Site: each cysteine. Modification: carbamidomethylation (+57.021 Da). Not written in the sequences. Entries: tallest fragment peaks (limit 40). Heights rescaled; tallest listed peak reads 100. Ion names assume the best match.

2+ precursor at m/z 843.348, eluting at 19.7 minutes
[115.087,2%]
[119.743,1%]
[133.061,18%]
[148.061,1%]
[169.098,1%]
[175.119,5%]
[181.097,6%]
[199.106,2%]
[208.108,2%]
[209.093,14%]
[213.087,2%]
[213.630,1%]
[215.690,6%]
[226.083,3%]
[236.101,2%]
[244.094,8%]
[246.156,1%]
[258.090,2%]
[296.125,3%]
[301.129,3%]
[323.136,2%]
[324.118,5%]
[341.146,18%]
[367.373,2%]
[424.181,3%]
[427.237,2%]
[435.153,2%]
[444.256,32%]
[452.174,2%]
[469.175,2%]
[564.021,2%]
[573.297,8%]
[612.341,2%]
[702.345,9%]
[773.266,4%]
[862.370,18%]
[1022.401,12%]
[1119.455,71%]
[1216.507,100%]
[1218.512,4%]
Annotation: y1 at 175.119, y2 at 246.156, y4 at 444.256, y5 at 573.297, y6 at 702.345, y7 at 862.370, y8 at 1022.401, y9 at 1119.455, y10 at 1216.507, b2-H2O at 209.093, b3-H2O at 324.118, b4-H2O at 452.174, a2 at 199.106, int PD at 213.087, int DQ at 244.094, int PC at 258.090, int PDQ at 341.146
Candidates: {"EPDQPPCCEEPTAR": "99%"}
Chemical formula: C67H104N20O27S2
Calculated mass: 1684.6821 Da
Explained intensity: 81%
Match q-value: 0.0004
Precursor neutral mass: 1684.681 Da
Order not shown by the fragments: E1-Q4, P11-T12

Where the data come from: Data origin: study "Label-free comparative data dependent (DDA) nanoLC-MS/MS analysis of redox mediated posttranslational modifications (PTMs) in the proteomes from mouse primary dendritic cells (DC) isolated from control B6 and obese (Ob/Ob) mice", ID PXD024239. The origin of the sample is Mus musculus. Peptides were generated by digestion with trypsin. Which instrument? Q Exactive HF.